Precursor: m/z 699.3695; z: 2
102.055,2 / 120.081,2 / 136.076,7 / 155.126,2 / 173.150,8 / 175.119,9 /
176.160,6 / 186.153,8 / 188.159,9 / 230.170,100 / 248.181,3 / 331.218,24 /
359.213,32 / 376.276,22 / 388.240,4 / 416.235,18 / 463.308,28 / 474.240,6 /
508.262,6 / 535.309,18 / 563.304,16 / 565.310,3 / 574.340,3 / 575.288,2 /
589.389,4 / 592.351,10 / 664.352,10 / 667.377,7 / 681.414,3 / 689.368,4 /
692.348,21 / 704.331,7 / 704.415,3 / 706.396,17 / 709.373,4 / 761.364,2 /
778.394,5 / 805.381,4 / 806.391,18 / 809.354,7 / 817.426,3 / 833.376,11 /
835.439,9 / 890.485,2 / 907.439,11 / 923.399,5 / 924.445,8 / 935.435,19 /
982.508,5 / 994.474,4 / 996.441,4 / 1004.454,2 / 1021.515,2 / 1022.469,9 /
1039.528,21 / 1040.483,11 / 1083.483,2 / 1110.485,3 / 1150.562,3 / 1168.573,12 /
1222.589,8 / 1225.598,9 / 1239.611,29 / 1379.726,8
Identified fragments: 376.276 is y1, 463.308 is y2, 592.351 is y3, 706.396 is y4, 835.439 is y5, 982.508 is y6, 1039.528 is y7, 359.213 is b1, 416.235 is b2, 563.304 is b3, 692.348 is b4, 806.391 is b5, 935.435 is b6, 1022.469 is b7, 574.340 is y3-18, 689.368 is y4-17, 817.426 is y5-18, 1021.515 is y7-18, 1004.454 is b7-18, 331.218 is a1, 388.240 is a2, 535.309 is a3, 664.352 is a4, 778.394 is a5, 907.439 is a6, 994.474 is a7, 102.055 is imm. E, 120.081 is imm. F, 230.170 is tag ion
Possible sequences:
* (+229.16)-EGFENESK(+229.16) [near certain, 99%]
Modifications: a TMT 6/10/11-plex tag on the N-terminus and a TMT 6/10/11-plex tag on K8; Chemical formula: C55[13C]8H98N12[15N]2O21; Calculated mass: 1396.7240 Da; Precursor mass error: +0.3 ppm; Matched intensity: 66%; Backbone bonds with an ion: 7 of 7; Protein: Guanylate-binding protein 2 (GBP2, P32456); Taxon: Homo sapiens; Order not fixed by the main ion series: none

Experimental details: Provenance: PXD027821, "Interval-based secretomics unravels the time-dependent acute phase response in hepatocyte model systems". Organism of origin: Homo sapiens. Sample conditions: material: secretome (cell culture supernatant). Protein digestion was performed with trypsin. The mass spectrometer was Q Exactive.